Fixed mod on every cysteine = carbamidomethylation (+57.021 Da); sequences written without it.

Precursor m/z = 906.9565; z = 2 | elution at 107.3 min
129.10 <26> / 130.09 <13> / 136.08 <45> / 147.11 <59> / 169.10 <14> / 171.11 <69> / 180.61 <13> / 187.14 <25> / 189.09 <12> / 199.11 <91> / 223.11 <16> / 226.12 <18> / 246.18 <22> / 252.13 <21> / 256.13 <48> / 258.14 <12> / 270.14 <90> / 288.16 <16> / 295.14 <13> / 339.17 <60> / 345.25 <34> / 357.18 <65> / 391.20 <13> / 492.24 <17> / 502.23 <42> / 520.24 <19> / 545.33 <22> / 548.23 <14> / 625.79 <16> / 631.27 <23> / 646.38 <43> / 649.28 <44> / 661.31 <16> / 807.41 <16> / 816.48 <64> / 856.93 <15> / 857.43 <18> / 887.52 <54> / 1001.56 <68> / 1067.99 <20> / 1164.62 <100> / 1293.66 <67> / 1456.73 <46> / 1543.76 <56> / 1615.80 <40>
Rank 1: TPASYEYNAGITAEVVK (prob. 99%)
Formula: C81H125N19O28
Calculated monoisotopic mass: 1811.8941 Da
Mass error: +2.4 ppm
Share of listed intensity explained: 83%
Bonds covered: 13 of 16
Stretches of unproven order: T1-P2, G10-I11, A13-E14
Peak assignments:
129.10 y_1-H2O
130.09 y_1-NH3
136.08 immonium Y
147.11 y_1
169.10 int(PA)
171.11 a_2
199.11 b_2
246.18 y_2
252.13 b_3-H2O
256.13 int(PAS)
270.14 b_3
339.17 b_4-H2O
345.25 y_3
357.18 b_4
492.24 a_5
502.23 b_5-H2O
520.24 b_5
545.33 y_5
548.23 int(PASYE)
631.27 b_6-H2O
646.38 y_6
649.28 b_6
816.48 y_8
887.52 y_9
1001.56 y_10
1164.62 y_11
1293.66 y_12
1456.73 y_13
1543.76 y_14

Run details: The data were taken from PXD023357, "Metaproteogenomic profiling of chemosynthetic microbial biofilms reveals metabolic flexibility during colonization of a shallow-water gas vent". Recorded for this sample: organism: microbial mat metagenome (Epsilon- and Gammaproteobacteria); material: filamentous microbial biofilm; setting: shallow-water marine gas vent, about 3 m depth; extract: total protein, Laemmli buffer and urea, in-gel trypsin digest; method: label-free nanoLC-MS/MS, C18, Q Exactive HF, data-dependent acquisition. Protein digestion was performed with trypsin.